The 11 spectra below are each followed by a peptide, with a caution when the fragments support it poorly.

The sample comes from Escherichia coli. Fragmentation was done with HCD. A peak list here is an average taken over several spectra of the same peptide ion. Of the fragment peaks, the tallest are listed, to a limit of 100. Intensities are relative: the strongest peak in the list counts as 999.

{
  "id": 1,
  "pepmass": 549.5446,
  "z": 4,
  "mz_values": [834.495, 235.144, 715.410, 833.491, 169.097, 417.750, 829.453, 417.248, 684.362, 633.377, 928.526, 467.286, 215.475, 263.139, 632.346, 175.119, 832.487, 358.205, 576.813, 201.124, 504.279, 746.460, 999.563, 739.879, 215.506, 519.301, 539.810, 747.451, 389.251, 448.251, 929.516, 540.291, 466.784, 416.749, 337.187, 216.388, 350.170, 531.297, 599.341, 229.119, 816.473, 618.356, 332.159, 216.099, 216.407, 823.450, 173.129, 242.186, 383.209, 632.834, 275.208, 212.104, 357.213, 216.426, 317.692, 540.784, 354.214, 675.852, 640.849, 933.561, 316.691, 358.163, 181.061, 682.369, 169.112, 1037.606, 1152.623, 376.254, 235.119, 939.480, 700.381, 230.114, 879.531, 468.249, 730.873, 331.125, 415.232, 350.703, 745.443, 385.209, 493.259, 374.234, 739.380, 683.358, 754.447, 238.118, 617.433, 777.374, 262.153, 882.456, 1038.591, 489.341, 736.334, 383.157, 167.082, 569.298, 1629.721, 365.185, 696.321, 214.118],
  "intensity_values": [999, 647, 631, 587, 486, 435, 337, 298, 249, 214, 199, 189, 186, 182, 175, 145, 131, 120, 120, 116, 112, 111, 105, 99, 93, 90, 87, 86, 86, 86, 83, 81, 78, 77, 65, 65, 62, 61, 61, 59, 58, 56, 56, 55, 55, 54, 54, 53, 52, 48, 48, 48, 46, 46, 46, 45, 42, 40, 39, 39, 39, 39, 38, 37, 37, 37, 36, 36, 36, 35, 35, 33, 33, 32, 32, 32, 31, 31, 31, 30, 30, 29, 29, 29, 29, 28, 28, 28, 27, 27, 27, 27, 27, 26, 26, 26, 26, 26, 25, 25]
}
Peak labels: 175.119 is y1 | 262.153 is y2 | 358.205 is y7++ | 415.232 is y8++ | 448.251 is y4 | 539.810 is y11-H2O++ | 540.291 is y11-NH3++ | 540.784 is y11-NH3++ isotope | 618.356 is y6 | 715.410 is y7 | 829.453 is y8 | 928.526 is y9 | 929.516 is y9 isotope | 999.563 is y10
Leading candidate: E[Glu->pyro-Glu]TN[Deamidated]LFNAGIRPAVNPGISVSR
Confidence in the match: 60%
Could also be: E[Glu->pyro-Glu]TNLFN[Deamidated]AGIRPAVNPGISVSR [30%]
Same sequence; the site is what is uncertain.
Source protein: ATP synthase subunit alpha (atpA, P0ABB0); Protein's organism: Escherichia coli

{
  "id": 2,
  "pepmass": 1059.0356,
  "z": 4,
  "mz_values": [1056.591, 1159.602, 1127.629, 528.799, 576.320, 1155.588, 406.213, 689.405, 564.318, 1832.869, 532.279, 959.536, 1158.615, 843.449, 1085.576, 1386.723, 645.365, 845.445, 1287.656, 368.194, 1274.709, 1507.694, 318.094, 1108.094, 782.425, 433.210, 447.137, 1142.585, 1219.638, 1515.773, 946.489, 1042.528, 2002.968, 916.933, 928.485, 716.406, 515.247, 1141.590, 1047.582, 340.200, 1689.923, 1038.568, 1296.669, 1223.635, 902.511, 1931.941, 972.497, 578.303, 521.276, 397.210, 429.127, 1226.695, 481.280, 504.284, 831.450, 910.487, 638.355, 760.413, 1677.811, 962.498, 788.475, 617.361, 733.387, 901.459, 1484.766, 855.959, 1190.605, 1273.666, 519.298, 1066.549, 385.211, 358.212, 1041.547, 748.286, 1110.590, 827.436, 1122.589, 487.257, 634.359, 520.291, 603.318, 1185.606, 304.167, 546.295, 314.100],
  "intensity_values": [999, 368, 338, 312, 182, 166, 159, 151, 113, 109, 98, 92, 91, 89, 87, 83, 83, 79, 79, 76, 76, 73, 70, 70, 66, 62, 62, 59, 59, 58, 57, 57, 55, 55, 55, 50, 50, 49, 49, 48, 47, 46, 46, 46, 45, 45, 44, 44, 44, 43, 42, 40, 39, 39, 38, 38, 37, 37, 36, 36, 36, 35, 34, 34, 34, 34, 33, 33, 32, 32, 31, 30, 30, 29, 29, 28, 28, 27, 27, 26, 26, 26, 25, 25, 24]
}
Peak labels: 304.167 is b3 | 318.094 is int. SDD | 368.194 is int. PGNV | 385.211 is int. GVEV | 406.213 is y3 | 433.210 is b4 | 447.137 is int. ESDD | 481.280 is int. PGNVL | 504.284 is a5 | 519.298 is y4 | 520.291 is y10-NH3++ | 528.799 is y10++ | 532.279 is b5 | 564.318 is y11++ | 576.320 is y5 | 617.361 is a6 | 645.365 is b6 | 689.405 is y6 | 716.406 is b7 | 788.475 is y7 | 827.436 is b8-H2O | 845.445 is b8 | 902.511 is y8 | 928.485 is b9-H2O | 946.489 is b9 | 959.536 is y9 | 1042.528 is b10-H2O | 1056.591 is y10 | 1122.589 is b21++ | 1127.629 is y11 | 1141.590 is b11-H2O | 1142.585 is b11-NH3 | 1159.602 is b11 | 1226.695 is y12 | 1484.766 is b14
Leading candidate: FGVEVIAETNVPLDPNVHQAIAM[Oxidation]VESDDVAPGNVLGIMQK
Confidence in the match: 99%
Molecular formula: C185H298N48O61S2; Bond coverage: 20 of 39; Source protein: Protein GrpE (grpE, P09372); Protein's organism: Escherichia coli

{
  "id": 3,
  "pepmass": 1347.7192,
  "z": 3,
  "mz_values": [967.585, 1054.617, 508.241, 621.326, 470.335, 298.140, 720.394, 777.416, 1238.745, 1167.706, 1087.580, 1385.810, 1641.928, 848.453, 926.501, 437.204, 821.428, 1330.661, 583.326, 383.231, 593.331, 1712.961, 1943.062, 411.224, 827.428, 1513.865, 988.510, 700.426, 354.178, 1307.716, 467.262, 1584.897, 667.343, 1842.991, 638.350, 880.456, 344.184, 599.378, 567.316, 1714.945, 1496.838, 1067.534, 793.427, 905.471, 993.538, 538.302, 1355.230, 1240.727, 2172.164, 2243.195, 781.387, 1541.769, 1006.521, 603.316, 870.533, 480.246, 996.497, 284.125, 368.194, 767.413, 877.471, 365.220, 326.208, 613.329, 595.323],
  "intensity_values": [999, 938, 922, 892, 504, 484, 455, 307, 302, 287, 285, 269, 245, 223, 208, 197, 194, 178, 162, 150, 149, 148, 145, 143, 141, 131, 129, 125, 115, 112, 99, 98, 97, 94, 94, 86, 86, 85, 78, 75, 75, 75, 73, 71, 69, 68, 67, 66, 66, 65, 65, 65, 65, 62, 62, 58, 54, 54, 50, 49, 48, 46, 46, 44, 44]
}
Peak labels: 298.140 is int. PEA | 344.184 is int. LTE | 354.178 is int. PQQ | 411.224 is int. PEAI | 437.204 is b4 | 467.262 is int. PQQL | 470.335 is y4 | 480.246 is a5 | 508.241 is b5 | 538.302 is int. PQQLA | 567.316 is int. PEAIVG | 593.331 is a6 | 599.378 is y5 | 603.316 is b6-H2O | 621.326 is b6 | 667.343 is int. PQQLAE | 700.426 is y6 | 720.394 is b7 | 777.416 is b8 | 848.453 is b9 | 870.533 is y8 | 877.471 is a10 | 905.471 is b10 | 967.585 is y9 | 988.510 is b11-H2O | 1006.521 is b11 | 1054.617 is y10 | 1087.580 is b12-H2O | 1167.706 is y11 | 1238.745 is y12 | 1385.810 is y13 | 1496.838 is y14-NH3 | 1513.865 is y14 | 1584.897 is y15 | 1641.928 is y16 | 1712.961 is y17 | 1943.062 is y19
Leading candidate: E[Glu->pyro-Glu]VPEAIVGAGTVLN[Deamidated]PQQLAEVTEAGAQFAISPGLTEPLLK
Confidence in the match: 98%
Molecular formula: C182H294N44O59; Bond coverage: 22 of 39; Source protein: KHG/KDPG aldolase (eda, P0A955); Protein's organism: Escherichia coli

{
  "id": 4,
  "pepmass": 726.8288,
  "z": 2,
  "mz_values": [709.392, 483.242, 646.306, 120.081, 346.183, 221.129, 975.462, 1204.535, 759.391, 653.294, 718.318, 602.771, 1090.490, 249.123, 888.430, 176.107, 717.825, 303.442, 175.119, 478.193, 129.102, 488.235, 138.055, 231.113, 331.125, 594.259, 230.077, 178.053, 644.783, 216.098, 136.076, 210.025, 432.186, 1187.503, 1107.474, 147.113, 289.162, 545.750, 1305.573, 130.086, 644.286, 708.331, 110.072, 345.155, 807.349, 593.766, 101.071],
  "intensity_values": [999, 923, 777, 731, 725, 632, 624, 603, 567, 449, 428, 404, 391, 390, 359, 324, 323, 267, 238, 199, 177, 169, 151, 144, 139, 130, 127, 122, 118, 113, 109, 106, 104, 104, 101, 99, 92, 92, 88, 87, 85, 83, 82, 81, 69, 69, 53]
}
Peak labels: 110.072 is imm. H | 120.081 is imm. F | 136.076 is imm. Y | 175.119 is y1 | 216.098 is int. TN | 221.129 is a2 | 230.077 is int. ND | 231.113 is b2-H2O | 249.123 is b2 | 289.162 is y2 | 331.125 is int. TND | 345.155 is b3-H2O | 346.183 is y3 | 478.193 is b4 | 483.242 is y4 | 488.235 is y8++ | 545.750 is y9++ | 593.766 is y10-H2O++ | 594.259 is y10-NH3++ | 602.771 is y10++ | 644.286 is y11-H2O++ | 644.783 is y11-NH3++ | 646.306 is y5 | 653.294 is y11++ | 717.825 is precursor-H2O++ | 718.318 is precursor-NH3++ | 759.391 is y6 | 807.349 is b7 | 888.430 is y7 | 975.462 is y8 | 1090.490 is y9 | 1107.474 is b9 | 1187.503 is y10-NH3 | 1204.535 is y10 | 1305.573 is y11
Leading candidate: FTNDSELYHGNR
Confidence in the match: 99%
Molecular formula: C62H89N19O22; Bond coverage: 11 of 11

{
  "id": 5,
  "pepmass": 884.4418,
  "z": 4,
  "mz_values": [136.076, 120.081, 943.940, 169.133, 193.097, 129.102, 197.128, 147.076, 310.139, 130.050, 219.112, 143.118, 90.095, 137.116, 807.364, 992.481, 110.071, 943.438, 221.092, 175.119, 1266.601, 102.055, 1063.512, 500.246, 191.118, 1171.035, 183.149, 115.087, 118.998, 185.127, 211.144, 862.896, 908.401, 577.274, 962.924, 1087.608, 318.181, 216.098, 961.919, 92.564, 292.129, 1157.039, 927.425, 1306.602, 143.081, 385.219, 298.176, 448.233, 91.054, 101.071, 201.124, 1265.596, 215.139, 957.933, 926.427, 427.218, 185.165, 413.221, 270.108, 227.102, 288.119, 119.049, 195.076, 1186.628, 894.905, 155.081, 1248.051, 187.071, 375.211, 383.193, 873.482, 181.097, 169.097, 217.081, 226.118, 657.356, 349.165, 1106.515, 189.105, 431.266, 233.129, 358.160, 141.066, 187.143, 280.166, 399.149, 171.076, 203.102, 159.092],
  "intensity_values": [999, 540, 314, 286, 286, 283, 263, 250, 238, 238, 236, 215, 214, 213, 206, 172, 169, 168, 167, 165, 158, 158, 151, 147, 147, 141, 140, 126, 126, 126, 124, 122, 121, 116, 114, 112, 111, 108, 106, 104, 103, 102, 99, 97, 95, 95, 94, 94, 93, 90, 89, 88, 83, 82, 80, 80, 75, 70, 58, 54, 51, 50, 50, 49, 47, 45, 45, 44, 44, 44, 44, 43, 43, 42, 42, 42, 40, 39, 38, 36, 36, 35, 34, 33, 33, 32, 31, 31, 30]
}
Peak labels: 101.071 is imm. Q | 102.055 is imm. E | 120.081 is imm. F | 175.119 is y1 | 191.118 is a2 | 219.112 is b2 | 270.108 is int. GET-H2O | 280.166 is int. TPV-H2O | 288.119 is int. GET | 298.176 is int. TPV | 318.181 is b3 | 349.165 is y3 | 358.160 is int. EEV | 413.221 is int. PVLC | 431.266 is b4 | 448.233 is y4 | 577.274 is y5 | 807.364 is y7 | 873.482 is b8 | 961.919 is y18++ | 992.481 is y9 | 1063.512 is y10 | 1087.608 is b10 | 1306.602 is y12
Leading candidate: FAVLKEQGLTPVLCIGETEAENEAGKTEEVCAR
Confidence in the match: 90%
Molecular formula: C151H248N40O53S2; Bond coverage: 14 of 32; Source protein: Triosephosphate isomerase (tpiA, P0A858); Protein's organism: Escherichia coli

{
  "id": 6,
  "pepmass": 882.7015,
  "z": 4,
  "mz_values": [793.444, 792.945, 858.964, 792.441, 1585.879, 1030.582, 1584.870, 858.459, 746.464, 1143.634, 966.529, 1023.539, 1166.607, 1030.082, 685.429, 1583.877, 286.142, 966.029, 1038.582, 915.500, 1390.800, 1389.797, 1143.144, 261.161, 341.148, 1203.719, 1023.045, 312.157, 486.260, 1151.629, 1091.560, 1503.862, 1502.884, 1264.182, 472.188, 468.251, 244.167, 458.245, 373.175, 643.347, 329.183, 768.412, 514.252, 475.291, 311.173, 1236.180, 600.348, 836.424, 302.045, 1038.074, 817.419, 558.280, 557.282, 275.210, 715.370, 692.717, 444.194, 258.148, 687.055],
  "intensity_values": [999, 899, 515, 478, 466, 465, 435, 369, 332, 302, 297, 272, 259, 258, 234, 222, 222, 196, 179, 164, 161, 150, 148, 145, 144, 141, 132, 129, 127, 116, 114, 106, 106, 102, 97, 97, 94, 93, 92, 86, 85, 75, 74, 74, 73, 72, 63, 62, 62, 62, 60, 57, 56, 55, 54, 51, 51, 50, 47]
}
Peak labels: 261.161 is b2 | 275.210 is y2 | 746.464 is y6 | 836.424 is b7-H2O | 1030.582 is y17++ | 1091.560 is b10-CH4SO | 1143.634 is y19++ | 1203.719 is y10 | 1264.182 is y22++ | 1389.797 is y11 | 1390.800 is y11 isotope | 1502.884 is y12
Leading candidate: FLN[Deamidated]TLYTM[Oxidation]GPSPEPN[Deamidated]MTILWSEKLPLNFKK
Confidence in the match: 85%
Could also be: FLN[Deamidated]TLYTMGPSPEPN[Deamidated]M[Oxidation]TILWSEKLPLNFKK [5%]
Same sequence; the site is what is uncertain.
Molecular formula: C164H251N35O47S2; Bond coverage: 9 of 29; Source protein: Formate acetyltransferase 1 (pflB, P09373); Protein's organism: Escherichia coli

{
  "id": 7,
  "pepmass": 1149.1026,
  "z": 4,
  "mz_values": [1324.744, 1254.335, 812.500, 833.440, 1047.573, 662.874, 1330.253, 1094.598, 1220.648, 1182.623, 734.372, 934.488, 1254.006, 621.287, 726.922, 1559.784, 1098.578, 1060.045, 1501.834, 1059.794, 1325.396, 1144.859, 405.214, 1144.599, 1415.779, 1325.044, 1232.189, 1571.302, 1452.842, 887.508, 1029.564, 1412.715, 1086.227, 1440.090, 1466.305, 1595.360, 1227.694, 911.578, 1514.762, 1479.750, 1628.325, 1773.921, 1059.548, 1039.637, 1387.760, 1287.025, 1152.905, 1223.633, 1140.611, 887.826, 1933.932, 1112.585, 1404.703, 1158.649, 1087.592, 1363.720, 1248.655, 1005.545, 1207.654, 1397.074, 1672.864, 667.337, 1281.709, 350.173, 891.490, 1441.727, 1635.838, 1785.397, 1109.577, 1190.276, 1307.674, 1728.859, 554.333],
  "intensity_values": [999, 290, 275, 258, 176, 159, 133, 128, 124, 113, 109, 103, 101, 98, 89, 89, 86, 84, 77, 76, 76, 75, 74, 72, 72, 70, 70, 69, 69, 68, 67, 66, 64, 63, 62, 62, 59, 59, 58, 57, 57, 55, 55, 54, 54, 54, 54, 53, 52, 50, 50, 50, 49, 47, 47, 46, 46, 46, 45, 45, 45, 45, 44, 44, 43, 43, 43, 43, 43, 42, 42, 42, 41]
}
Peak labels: 405.214 is b3 | 621.287 is b5 | 662.874 is y12++ | 667.337 is b12++ | 726.922 is y13++ | 734.372 is b6 | 812.500 is y7 | 833.440 is b7 | 911.578 is y8 | 934.488 is b8 | 1029.564 is b9-H2O | 1039.637 is y9 | 1047.573 is b9 | 1087.592 is y30+++ | 1094.598 is y20++ | 1144.599 is precursor-H2O++++ | 1144.859 is precursor-NH3++++ | 1158.649 is y21++ | 1220.648 is y34+++ | 1227.694 is y11 | 1232.189 is y22++ | 1254.335 is y35+++ | 1281.709 is y23++ | 1324.744 is y12 | 1325.044 is y37+++ | 1325.396 is y37+++ isotope | 1330.253 is y24++ | 1387.760 is y25++ | 1397.074 is y39+++ | 1404.703 is b13 | 1440.090 is y40+++ | 1452.842 is y13 | 1514.762 is b28++ | 1571.302 is b29++ | 1595.360 is y29++ | 1773.921 is y33++
Leading candidate: FKETDLVTIGNDAWATGN[Deamidated]PVFKGSSLMFLKPGMQVPVSQLIR
Confidence in the match: 85%
Could also be: FKETDLVTIGN[Deamidated]DAWATGNPVFKGSSLMFLKPGMQVPVSQLIR [15%]
Same sequence; the site is what is uncertain.
Molecular formula: C209H330N52O60S2; Bond coverage: 22 of 41; Source protein: D-alanyl-D-alanine carboxypeptidase DacA (dacA, P0AEB2); Protein's organism: Escherichia coli

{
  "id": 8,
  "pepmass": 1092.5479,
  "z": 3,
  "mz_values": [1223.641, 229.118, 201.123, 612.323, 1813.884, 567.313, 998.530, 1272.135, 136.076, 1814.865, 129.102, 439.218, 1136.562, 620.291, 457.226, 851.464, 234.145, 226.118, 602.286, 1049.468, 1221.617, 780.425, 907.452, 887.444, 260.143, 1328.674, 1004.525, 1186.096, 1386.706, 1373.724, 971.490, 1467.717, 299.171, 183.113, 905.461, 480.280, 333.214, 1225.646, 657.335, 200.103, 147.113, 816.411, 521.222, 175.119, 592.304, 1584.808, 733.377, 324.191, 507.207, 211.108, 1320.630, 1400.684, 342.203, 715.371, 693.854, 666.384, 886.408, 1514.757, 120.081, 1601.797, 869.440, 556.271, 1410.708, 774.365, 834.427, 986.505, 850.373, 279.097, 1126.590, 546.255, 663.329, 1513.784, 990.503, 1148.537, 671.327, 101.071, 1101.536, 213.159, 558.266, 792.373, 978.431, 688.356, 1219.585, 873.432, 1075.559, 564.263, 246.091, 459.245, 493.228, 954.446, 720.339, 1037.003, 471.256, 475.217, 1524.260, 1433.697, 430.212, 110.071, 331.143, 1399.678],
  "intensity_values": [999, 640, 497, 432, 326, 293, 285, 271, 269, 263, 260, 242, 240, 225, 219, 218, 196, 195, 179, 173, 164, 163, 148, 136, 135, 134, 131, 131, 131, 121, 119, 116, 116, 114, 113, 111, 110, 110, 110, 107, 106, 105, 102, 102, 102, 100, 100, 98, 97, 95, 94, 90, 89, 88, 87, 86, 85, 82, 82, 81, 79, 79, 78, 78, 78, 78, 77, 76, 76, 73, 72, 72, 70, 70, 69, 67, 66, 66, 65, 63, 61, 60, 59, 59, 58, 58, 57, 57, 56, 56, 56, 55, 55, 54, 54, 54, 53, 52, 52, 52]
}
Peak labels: 101.071 is imm. Q | 120.081 is imm. F | 129.102 is y1-H2O | 136.076 is imm. Y | 147.113 is y1 | 200.103 is int. AQ | 201.123 is a2 | 211.108 is b2-H2O | 213.159 is int. VI | 229.118 is b2 | 260.143 is int. MK | 279.097 is int. DY | 299.171 is int. VAQ | 324.191 is b3-H2O | 331.143 is int. AQM | 342.203 is b3 | 430.212 is int. VAQM | 439.218 is b4-H2O | 457.226 is b4 | 459.245 is int. AQMK | 493.228 is int. DYLT | 592.304 is a5 | 602.286 is b5-H2O | 612.323 is y11++ | 620.291 is b5 | 693.854 is y12++ | 715.371 is b6-H2O | 733.377 is b6 | 816.411 is b7-H2O | 834.427 is b7 | 887.444 is b8-H2O | 905.461 is b8 | 907.452 is y17++ | 971.490 is y18++ | 986.505 is b9-H2O | 1004.525 is b9 | 1037.003 is y19++ | 1075.559 is b10 | 1136.562 is y21++ | 1186.096 is y22++ | 1221.617 is y23++ | 1223.641 is y11 | 1272.135 is y24++ | 1328.674 is y25++ | 1386.706 is y12 | 1467.717 is y27++ | 1514.757 is y14 | 1524.260 is y28++ | 1601.797 is y15 | 1813.884 is y17 | 1814.865 is y17 isotope
Leading candidate: EVIDYLTAVAQMKPDSGAYP[Oxidation]QFANVSFVAK
Confidence in the match: 99%
Molecular formula: C149H227N35O46S; Bond coverage: 17 of 29; Source protein: Protein UshA (ushA, P07024); Protein's organism: Escherichia coli

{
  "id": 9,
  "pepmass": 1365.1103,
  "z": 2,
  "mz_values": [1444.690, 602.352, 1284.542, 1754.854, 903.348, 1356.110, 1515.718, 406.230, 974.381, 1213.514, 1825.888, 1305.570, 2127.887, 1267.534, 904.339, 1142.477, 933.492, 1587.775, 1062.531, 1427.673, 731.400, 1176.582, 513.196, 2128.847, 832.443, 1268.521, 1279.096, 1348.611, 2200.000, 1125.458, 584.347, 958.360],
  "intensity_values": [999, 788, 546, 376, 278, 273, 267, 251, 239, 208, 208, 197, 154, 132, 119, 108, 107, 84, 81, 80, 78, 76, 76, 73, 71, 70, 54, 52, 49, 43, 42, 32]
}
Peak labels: 406.230 is y4 | 513.196 is b5-NH3 | 584.347 is y6-H2O | 602.352 is y6 | 731.400 is y7 | 832.443 is y8 | 903.348 is b9 | 904.339 is b9 isotope | 933.492 is y9 | 974.381 is b10 | 1062.531 is y10 | 1125.458 is b12-NH3 | 1142.477 is b12 | 1176.582 is y11 | 1213.514 is b13 | 1267.534 is b14-NH3 | 1268.521 is b14-NH3 isotope | 1279.096 is y26++ | 1284.542 is b14 | 1348.611 is y13 | 1356.110 is precursor-H2O++ | 1427.673 is y14-H2O | 1587.775 is y16 | 2127.887 is b22 | 2200.000 is y23
Leading candidate: GDDNKNSGDAPAAAPGN[Deamidated]NETTEPVGTTK
Confidence in the match: 75%
Could also be: GDDNKNSGDAPAAAPGNN[Deamidated]ETTEPVGTTK [20%]
Same sequence; the site is what is uncertain.
Source protein: Intermembrane phospholipid transport system binding protein MlaD (mlaD, P64604); Protein's organism: Escherichia coli

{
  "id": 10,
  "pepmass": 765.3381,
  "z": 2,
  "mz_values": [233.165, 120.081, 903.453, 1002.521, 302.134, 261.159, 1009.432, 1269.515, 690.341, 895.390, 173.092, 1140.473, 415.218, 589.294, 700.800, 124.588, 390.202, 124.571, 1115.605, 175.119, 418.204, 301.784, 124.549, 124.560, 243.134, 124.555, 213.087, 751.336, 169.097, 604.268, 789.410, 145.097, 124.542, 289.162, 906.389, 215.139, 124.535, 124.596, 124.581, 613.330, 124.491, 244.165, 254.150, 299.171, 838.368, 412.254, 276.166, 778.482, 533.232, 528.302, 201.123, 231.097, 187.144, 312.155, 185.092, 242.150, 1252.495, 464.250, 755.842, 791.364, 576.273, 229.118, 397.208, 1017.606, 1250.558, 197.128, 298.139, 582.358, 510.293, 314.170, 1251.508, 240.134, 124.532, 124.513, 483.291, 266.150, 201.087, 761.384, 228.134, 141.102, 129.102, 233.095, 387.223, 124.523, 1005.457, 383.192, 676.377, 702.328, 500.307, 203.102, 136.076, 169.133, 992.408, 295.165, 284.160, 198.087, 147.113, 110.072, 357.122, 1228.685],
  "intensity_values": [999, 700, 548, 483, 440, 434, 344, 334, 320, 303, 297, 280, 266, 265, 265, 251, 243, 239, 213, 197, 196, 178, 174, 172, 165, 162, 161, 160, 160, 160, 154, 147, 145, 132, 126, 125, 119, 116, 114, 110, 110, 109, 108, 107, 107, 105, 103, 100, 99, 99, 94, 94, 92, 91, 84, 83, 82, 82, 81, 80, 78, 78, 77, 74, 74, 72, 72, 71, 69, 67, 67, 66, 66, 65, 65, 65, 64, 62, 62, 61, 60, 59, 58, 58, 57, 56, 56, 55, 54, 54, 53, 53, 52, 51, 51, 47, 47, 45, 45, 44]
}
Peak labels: 120.081 is imm. F | 175.119 is y1 | 233.165 is a2 | 261.159 is b2 | 289.162 is y2 | 390.202 is b3 | 418.204 is y3 | 533.232 is y4 | 604.268 is y5 | 751.336 is y6 | 838.368 is y7 | 895.390 is y8 | 992.408 is y9-NH3 | 1009.432 is y9 | 1140.473 is y10 | 1251.508 is y11-H2O | 1252.495 is y11-NH3 | 1269.515 is y11
Leading candidate: FIEMNGSFADENR
Confidence in the match: 99%
Molecular formula: C65H96N18O23S; Bond coverage: 11 of 12; Source protein: Antitoxin CcdA (ccdA, P62552); Protein's organism: Escherichia coli

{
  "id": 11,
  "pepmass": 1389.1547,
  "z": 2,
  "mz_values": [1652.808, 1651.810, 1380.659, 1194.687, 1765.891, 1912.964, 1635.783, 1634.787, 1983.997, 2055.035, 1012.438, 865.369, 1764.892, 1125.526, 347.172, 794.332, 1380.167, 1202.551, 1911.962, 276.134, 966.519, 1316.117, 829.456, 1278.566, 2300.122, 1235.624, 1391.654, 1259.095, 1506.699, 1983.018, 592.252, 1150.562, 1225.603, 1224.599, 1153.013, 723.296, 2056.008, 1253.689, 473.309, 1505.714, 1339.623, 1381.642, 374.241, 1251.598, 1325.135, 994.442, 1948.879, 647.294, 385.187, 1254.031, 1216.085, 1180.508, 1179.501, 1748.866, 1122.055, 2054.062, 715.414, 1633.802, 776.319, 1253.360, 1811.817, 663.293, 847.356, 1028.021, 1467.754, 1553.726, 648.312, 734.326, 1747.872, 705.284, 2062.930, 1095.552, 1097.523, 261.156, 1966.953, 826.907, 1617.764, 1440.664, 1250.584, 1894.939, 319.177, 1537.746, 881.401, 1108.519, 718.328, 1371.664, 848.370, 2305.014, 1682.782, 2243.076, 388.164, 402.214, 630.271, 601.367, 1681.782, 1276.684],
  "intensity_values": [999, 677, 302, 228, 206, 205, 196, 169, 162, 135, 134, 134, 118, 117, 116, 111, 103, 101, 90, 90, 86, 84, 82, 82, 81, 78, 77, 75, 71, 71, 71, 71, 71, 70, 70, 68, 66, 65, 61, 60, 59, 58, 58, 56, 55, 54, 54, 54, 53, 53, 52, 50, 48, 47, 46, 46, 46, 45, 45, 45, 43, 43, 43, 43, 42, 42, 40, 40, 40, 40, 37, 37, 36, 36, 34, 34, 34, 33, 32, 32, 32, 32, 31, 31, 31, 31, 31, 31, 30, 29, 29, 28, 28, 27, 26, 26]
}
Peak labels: 261.156 is y2 | 276.134 is b3 | 319.177 is a4 | 347.172 is b4 | 374.241 is y3 | 473.309 is y4 | 592.252 is b7 | 601.367 is y5 | 705.284 is b8-H2O | 715.414 is y6 | 723.296 is b8 | 776.319 is b9-H2O | 794.332 is b9 | 826.907 is y14++ | 847.356 is b10-H2O | 848.370 is b10-H2O isotope | 865.369 is b10 | 994.442 is b11-H2O | 1012.438 is b11 | 1028.021 is y18++ | 1097.523 is a12 | 1122.055 is y20++ | 1125.526 is b12 | 1150.562 is y21++ | 1153.013 is b22++ | 1202.551 is b23++ | 1216.085 is y22++ | 1225.603 is y10 | 1250.584 is b24-NH3++ | 1251.598 is y23++ | 1259.095 is b24++ | 1316.117 is b25++ | 1325.135 is y24++ | 1380.167 is precursor-H2O++ | 1380.659 is precursor-NH3++ | 1537.746 is y13-H2O | 1634.787 is y14-H2O | 1635.783 is y14-NH3 | 1652.808 is y14 | 1681.782 is b17 | 1682.782 is b17 isotope | 1747.872 is y15-H2O | 1748.866 is y15-NH3 | 1765.891 is y15 | 1894.939 is y16-H2O | 1912.964 is y16 | 1966.953 is y17-NH3 | 1983.997 is y17 | 2055.035 is y18 | 2056.008 is y18 isotope | 2062.930 is b20 | 2243.076 is y20 | 2300.122 is y21 | 2305.014 is b22
Leading candidate: GAFAMGGMAAFIPSKDEEHN[Deamidated]NQVLNK
Confidence in the match: 98%
Molecular formula: C120H185N33O39S2; Bond coverage: 19 of 25; Source protein: Malate synthase A (aceB, P08997); Protein's organism: Escherichia coli